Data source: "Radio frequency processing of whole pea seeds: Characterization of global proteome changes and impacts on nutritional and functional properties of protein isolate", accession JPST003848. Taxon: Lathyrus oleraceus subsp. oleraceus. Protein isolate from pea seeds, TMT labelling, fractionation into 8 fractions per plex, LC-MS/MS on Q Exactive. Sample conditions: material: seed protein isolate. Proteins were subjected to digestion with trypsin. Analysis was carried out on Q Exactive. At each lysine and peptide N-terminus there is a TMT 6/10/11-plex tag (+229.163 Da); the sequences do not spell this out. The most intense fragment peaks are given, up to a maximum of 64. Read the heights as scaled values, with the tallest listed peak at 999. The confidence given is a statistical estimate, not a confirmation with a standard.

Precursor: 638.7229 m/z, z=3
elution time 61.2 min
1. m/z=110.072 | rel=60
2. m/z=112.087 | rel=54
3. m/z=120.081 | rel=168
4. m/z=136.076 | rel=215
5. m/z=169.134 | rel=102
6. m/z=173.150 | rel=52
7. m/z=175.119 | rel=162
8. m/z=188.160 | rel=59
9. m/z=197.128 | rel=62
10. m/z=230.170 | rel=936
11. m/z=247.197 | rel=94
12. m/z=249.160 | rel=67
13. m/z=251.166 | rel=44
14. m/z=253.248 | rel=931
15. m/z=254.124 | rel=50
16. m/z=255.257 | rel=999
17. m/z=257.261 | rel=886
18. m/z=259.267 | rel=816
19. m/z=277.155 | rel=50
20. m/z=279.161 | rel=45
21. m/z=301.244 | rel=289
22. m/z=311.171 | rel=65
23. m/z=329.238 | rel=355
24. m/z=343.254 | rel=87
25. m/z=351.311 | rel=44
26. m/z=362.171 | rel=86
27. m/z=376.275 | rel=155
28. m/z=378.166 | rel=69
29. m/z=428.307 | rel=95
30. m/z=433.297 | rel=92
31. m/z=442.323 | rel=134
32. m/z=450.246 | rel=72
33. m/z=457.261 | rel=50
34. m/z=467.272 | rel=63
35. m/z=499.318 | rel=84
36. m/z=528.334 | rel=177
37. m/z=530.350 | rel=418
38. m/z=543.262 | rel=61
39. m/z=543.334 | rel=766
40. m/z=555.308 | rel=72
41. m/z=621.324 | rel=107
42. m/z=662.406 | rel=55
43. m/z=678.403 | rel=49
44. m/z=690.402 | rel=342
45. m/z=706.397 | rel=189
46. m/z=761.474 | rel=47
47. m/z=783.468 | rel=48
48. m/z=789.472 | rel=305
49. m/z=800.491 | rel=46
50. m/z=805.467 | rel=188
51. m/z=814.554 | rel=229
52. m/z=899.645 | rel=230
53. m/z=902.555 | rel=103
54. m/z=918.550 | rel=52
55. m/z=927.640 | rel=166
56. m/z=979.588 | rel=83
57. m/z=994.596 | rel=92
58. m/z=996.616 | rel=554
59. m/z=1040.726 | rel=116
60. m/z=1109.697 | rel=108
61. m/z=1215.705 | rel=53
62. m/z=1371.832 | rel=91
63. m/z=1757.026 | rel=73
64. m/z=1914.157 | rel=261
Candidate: no confident match